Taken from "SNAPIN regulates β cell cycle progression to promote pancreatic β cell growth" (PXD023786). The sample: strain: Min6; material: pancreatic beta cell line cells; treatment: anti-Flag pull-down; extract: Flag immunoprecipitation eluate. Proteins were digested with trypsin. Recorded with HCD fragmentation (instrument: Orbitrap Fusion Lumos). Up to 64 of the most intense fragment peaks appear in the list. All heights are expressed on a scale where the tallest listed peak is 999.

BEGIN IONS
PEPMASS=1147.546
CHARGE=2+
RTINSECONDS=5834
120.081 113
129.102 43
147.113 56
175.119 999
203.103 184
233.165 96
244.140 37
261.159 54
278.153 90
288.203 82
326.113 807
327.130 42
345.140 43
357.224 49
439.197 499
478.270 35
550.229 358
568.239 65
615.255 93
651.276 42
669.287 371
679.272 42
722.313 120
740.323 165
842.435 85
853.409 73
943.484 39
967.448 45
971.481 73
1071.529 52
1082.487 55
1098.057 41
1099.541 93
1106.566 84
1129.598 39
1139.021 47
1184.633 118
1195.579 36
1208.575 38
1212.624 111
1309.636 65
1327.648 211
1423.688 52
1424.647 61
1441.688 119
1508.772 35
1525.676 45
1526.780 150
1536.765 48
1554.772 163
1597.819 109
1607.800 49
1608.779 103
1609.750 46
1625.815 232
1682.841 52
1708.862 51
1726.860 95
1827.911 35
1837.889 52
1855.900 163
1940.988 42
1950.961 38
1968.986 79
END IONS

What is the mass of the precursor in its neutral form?
It is 2293.077 Da, since (m/z − 1.00728) × 2 gives that value.

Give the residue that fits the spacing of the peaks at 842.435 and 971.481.
That is a gap of 129.046, so it matches glutamate (E) (residue mass 129.043).

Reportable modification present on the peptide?
Yes. To report: trioxidation on C18.

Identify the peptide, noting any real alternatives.
ESQVELREQIDNLATELC[Trioxidation]R (prob. 90%)

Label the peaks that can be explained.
[(175.119, "y1"), (326.113, "y2"), (439.197, "y3"), (669.287, "y5"), (550.229, "y4-H2O"), (1625.815, "b14"), (1327.648, "b11"), (740.323, "y6"), (1554.772, "b13"), (1855.900, "b16"), (1526.780, "a13"), (722.313, "y6-H2O"), (1441.688, "b12"), (1184.633, "a10"), (1212.624, "b10"), (1597.819, "a14"), (1726.860, "b15"), (1099.541, "b9"), (842.435, "b7"), (1968.986, "b17"), (853.409, "y7"), (971.481, "b8"), (1309.636, "b11-H2O"), (568.239, "y4"), (1082.487, "y9"), (1423.688, "b12-H2O"), (1837.889, "b16-H2O"), (1708.862, "b15-H2O"), (1607.800, "b14-H2O"), (1536.765, "b13-H2O"), (967.448, "y8"), (345.140, "b3"), (1940.988, "a17"), (651.276, "y5-H2O"), (327.130, "b3-H2O"), (943.484, "a8"), (1950.961, "b17-H2O"), (1827.911, "a16")]